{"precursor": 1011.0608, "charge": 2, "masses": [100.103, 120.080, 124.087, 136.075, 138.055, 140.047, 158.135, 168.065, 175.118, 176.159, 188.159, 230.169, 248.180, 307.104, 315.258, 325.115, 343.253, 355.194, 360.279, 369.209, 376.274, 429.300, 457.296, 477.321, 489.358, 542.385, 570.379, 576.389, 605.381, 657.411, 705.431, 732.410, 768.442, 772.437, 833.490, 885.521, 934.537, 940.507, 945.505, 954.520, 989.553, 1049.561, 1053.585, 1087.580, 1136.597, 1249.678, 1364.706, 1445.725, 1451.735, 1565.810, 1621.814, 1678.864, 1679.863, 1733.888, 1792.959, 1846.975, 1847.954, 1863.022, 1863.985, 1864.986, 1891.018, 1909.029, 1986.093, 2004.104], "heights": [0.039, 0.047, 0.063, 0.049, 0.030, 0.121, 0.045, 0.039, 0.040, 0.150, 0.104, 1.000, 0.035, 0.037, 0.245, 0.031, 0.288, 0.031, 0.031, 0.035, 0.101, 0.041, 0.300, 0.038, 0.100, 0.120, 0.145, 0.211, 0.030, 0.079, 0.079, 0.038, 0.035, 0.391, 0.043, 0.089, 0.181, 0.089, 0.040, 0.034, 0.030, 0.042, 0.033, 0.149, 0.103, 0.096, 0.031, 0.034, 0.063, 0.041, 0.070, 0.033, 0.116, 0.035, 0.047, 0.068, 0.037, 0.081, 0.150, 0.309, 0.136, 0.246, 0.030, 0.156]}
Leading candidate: [+229.1629]-INLSDISDTQESK[+229.1629]I - 99%
PTMs: a TMT 6/10/11-plex tag on the N-terminus and a TMT 6/10/11-plex tag on K13; Molecular formula: C81[13C]8H151N19[15N]2O31; Precursor mass error: -1.2 ppm; Matched intensity: 58%; Bond coverage: 13 of 13; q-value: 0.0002; Protein match: Septin-type G domain-containing protein (NEMVEDRAFT_v1g83690, A7RJF9); Location: 114-127; Protein's organism: Nematostella vectensis; Measured neutral mass: 2020.107 Da
Peak labels:
230.169 → tag ion
772.437 → b5
457.296 → b2
343.253 → b1
315.258 → a1
576.389 → y3
934.537 → y6
1087.580 → b8
570.379 → b3
542.385 → a3
1136.597 → y8
489.358 → y2
1249.678 → y9
885.521 → b6
657.411 → b4
705.431 → y4
1451.735 → y11
833.490 → y5
1049.561 → y7
429.300 → a2
945.505 → b13++
1445.725 → b11
1678.864 → y13
1364.706 → y10

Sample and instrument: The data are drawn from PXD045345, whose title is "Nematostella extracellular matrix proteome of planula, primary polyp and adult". The sample was taken from Nematostella vectensis. Sample conditions: material: decellularized mesoglea (extracellular matrix). The proteins had been digested by trypsin. The data come from Q Exactive.